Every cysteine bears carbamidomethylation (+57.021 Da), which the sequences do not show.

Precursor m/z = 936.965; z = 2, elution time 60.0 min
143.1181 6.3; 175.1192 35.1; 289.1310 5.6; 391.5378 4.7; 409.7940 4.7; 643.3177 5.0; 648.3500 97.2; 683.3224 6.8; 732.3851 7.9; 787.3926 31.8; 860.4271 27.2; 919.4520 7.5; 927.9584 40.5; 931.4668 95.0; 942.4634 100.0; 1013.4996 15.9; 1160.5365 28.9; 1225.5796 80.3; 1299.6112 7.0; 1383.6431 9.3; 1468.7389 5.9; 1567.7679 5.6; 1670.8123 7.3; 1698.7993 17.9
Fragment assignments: 175.12 y1 +R; 648.35 y6; 860.43 y8 +PD; 931.47 y9 +A; 1160.54 y11 +ND; 787.39 y15²⁺; 942.46 b9; 1013.50 b10 +A; 1225.58 b12 +PD; 1383.64 b14 +SA; 1567.77 b16 +IA; 1698.80 b17 +M; 289.13 y2-NH3; 1299.61 y12-NH3; 1468.74 y14-H2O; 683.32 b14-H2O²⁺; 143.12 a2; 1670.81 a17; 927.96 prec-H2O²⁺
Assignment: GLESGLRNDAPDSAIAMR, 0.90
PTMs: none | Elemental formula: C76H129N25O28S | Explained intensity: 95% | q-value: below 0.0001 | Order not fixed by the main ion series: G1-E3, S4-R7, N8-D9, P11-D12, S13-A14, I15-A16

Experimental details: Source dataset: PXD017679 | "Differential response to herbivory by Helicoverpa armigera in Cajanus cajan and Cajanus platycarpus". The biological material was derived from Cajanus cajan. Conditions of this sample: material: leaf. Digest: trypsin. MS used: Q Exactive HF.